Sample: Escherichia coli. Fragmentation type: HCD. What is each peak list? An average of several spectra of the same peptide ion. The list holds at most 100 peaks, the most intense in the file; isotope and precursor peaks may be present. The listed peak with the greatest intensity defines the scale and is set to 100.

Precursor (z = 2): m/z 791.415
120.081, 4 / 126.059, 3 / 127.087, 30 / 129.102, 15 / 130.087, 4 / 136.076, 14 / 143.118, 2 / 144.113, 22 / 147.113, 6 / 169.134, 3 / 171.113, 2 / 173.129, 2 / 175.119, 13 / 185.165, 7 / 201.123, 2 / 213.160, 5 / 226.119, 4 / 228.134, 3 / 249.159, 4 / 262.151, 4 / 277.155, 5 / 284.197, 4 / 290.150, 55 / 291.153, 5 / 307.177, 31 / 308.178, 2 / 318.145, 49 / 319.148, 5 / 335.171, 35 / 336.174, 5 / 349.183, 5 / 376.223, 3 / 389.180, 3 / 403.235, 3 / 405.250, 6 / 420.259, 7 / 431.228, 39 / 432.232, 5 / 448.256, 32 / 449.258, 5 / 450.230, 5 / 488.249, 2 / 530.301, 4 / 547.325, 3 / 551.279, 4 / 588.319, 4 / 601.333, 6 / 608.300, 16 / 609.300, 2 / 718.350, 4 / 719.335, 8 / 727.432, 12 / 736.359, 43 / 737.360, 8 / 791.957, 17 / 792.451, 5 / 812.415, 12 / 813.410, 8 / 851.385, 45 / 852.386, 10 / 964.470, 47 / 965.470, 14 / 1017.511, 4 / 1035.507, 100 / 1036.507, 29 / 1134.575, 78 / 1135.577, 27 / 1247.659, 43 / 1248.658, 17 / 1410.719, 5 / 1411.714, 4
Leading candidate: (+43.01)-KYIVALDQGTTSSR
Assignment confidence: 80%
Alternative assignments: K(+43.01)YIVALDQGTTSSR 20%
What each peak is for the leading candidate: 175.119 -> y1; 262.151 -> y2; 349.183 -> y3; 450.230 -> y4; 551.279 -> y5; 608.300 -> y6; 736.359 -> y7; 851.385 -> y8; 964.470 -> y9; 1035.507 -> y10; 1134.575 -> y11; 1247.659 -> y12; 1410.719 -> y13; 335.171 -> b2; 448.256 -> b3; 547.325 -> b4; 718.350 -> y7-H2O; 719.335 -> y7-NH3; 318.145 -> b2-NH3; 431.228 -> b3-NH3; 530.301 -> b4-NH3; 601.333 -> b5-NH3; 144.113 -> a1; 307.177 -> a2; 420.259 -> a3; 143.118 -> internal-VA-CO; 171.113 -> internal-VA; 185.165 -> internal-IV-CO; 213.160 -> internal-IV; 249.159 -> internal-YI-CO; 277.155 -> internal-YI; 284.197 -> internal-IVA; 376.223 -> internal-YIV; 136.076 -> immonium Y; 308.178 -> a2 iso1; 319.148 -> b2-NH3 iso1; 336.174 -> b2 iso1; 432.232 -> b3-NH3 iso1; 449.258 -> b3 iso1; 609.300 -> y6 iso1; 737.360 -> y7 iso1; 852.386 -> y8 iso1; 965.470 -> y9 iso1; 1036.507 -> y10 iso1; 1135.577 -> y11 iso1; 1248.658 -> y12 iso1; 1411.714 -> y13 iso1